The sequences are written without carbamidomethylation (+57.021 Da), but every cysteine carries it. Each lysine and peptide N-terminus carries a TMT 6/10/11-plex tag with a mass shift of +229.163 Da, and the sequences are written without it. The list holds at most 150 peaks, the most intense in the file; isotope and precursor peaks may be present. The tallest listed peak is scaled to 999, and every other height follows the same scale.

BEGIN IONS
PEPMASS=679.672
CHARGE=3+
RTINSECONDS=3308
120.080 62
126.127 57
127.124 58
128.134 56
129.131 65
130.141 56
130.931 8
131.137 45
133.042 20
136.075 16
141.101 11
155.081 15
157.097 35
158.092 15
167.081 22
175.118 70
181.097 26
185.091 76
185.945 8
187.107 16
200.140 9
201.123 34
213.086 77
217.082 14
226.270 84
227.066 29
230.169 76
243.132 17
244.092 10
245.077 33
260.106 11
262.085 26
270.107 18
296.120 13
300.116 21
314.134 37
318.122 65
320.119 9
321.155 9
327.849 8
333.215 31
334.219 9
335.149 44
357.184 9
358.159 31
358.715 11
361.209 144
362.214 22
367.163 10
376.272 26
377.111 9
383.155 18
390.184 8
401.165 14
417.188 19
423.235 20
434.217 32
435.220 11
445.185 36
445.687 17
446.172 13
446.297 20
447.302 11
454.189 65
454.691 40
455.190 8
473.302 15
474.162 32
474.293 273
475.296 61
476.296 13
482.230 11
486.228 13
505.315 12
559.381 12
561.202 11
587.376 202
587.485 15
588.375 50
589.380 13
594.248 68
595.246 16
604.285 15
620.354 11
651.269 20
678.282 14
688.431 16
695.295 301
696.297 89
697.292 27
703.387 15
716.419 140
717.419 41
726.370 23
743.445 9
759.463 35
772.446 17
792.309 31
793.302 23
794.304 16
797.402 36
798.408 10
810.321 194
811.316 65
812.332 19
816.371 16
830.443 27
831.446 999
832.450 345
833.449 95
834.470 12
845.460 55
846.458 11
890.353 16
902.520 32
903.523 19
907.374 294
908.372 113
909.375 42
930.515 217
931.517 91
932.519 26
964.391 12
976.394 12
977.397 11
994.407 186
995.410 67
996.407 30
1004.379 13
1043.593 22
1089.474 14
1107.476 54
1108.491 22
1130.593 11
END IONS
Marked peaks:
* 175.118 = y1
* 335.149 = y2
* 434.217 = y3
* 594.248 = y4
* 695.295 = y5
* 810.321 = y6
* 907.374 = y7
* 454.189 = y7^2
* 994.407 = y8
* 361.209 = b1
* 474.293 = b2
* 587.376 = b3
* 716.419 = b4
* 831.446 = b5
* 930.515 = b6
* 1043.593 = b7
* 158.092 = y1-NH3
* 318.122 = y2-NH3
* 417.188 = y3-NH3
* 792.309 = y6-H2O
* 793.302 = y6-NH3
* 890.353 = y7-NH3
* 445.185 = y7-H2O^2
* 976.394 = y8-H2O
* 1089.474 = y9-H2O
* 333.215 = a1
* 446.297 = a2
* 559.381 = a3
* 902.520 = a6
* 157.097 = internal SP-CO
* 167.081 = internal SP-H2O
* 185.091 = internal SP
* 201.123 = internal LS
* 213.086 = internal PD
* 217.082 = internal DT
* 227.066 = internal ED-H2O
* 243.132 = internal IE
* 245.077 = internal ED
* 260.106 = internal CV
* 262.085 = internal TC
* 300.116 = internal SPD
* 314.134 = internal PDT
* 358.159 = internal IED
* 377.111 = internal DTC
* 401.165 = internal SPDT
* 474.162 = internal PDTC
* 133.042 = imm. C(cam)
* 230.169 = intact tag
* 126.127 = reporter ion
* 127.124 = reporter ion
* 128.134 = reporter ion
* 129.131 = reporter ion
* 130.141 = reporter ion
* 131.137 = reporter ion
* 334.219 = a1 13C
* 362.214 = b1 13C
* 435.220 = y3 13C
* 445.687 = y7-H2O^2 13C
* 447.302 = a2 13C
* 454.691 = y7^2 13C
* 455.190 = y7^2 13C2
* 475.296 = b2 13C
* 476.296 = b2 13C2
* 588.375 = b3 13C
* 589.380 = b3 13C2
* 696.297 = y5 13C
* 717.419 = b4 13C
* 794.304 = y6-NH3 13C
* 832.450 = b5 13C
* 833.449 = b5 13C2
* 903.523 = a6 13C
* 908.372 = y7 13C
* 909.375 = y7 13C2
* 931.517 = b6 13C
* 932.519 = b6 13C2
* 977.397 = y8-H2O 13C
* 995.410 = y8 13C
* 996.407 = y8 13C2
First choice: MIIEDVLSPDTCVCR
Estimated confidence: 0.99
Modifications: only the fixed ones; Calculated monoisotopic mass: 2035.9944 Da; Share of listed intensity explained: 84%; Backbone bonds with an ion: 14 of 14; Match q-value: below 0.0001; From protein: G-patch domain and KOW motifs-containing protein (GPKOW, Q92917); Protein positions: 381-395; Observed mass: 2035.994 Da

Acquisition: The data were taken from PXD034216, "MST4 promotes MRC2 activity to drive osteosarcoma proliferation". The sample under study is from Homo sapiens. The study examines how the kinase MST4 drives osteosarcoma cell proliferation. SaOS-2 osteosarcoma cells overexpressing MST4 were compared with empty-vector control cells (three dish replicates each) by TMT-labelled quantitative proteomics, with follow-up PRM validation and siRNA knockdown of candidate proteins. Conditions of this sample: strain: SaOS-2; material: osteosarcoma cells; tmt mix: MST4 overexpression and empty vector control, three replicates each. Proteins were cut into peptides with trypsin. Instrument used: Orbitrap Fusion. Fragmentation used: HCD.